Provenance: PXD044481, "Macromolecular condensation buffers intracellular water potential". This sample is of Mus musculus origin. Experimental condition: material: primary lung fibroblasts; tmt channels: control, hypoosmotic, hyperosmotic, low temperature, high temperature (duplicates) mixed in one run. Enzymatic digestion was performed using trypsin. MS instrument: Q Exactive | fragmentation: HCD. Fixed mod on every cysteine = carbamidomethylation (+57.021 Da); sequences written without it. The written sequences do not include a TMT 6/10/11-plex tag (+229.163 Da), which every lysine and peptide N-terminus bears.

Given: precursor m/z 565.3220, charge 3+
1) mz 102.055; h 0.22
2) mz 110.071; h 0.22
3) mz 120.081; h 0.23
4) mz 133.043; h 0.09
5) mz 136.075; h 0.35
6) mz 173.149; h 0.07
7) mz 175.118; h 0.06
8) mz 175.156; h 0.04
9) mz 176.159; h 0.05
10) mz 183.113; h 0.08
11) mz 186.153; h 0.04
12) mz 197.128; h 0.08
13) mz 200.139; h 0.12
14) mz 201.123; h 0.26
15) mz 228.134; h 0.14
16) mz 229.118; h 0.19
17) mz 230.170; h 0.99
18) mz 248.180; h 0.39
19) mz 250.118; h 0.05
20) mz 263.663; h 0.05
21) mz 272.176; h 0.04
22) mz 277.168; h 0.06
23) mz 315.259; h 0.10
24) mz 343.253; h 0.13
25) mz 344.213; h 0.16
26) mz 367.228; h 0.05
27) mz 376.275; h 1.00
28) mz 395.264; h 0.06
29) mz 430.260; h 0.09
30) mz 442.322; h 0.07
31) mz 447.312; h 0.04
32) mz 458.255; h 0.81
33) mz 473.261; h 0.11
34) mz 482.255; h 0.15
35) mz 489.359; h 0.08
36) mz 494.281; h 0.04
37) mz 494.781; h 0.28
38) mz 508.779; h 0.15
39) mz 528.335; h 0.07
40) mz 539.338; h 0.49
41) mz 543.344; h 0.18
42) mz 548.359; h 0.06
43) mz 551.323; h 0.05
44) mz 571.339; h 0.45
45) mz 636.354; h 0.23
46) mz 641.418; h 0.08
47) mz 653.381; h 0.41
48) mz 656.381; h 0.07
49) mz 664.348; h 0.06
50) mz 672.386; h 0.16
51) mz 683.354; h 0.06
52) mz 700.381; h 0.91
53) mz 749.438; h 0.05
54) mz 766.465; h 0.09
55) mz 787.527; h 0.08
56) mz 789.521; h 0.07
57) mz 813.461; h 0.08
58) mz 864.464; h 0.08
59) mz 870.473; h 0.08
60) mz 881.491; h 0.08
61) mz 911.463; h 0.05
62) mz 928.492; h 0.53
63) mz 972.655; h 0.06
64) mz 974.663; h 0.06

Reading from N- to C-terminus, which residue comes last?
Lysine, symbol K.

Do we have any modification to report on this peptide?
Modifications to report: none.

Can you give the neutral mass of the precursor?
Taking the proton mass 1.00728 off the m/z and then multiplying by 3 gives 1692.944 Da.

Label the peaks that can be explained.
376.275 = y1 | 230.170 = cleaved tag | 700.381 = b4 | 458.255 = b2 | 928.492 = b6 | 539.338 = y2 | 571.339 = b3 | 653.381 = y3 | 136.075 = imm. Y | 201.123 = int ID-CO | 636.354 = y3-NH3 | 102.055 = imm. E | 229.118 = int ID | 543.344 = a3 | 672.386 = a4 | 344.213 = b1 | 228.134 = int NL | 200.139 = int NL-CO | 430.260 = a2 | 766.465 = y4 | 864.464 = y5-NH3 | 881.491 = y5 | 813.461 = b5 | 683.354 = b4-NH3 | 911.463 = b6-NH3 | 749.438 = y4-NH3

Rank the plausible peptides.
NNLEIDLNYK
Assignment confidence: high, 99%

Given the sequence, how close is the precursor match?
The theoretical m/z is 565.3224, which gives an error of -0.6 ppm.

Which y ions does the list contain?
y1, y2, y3, y4 and y5.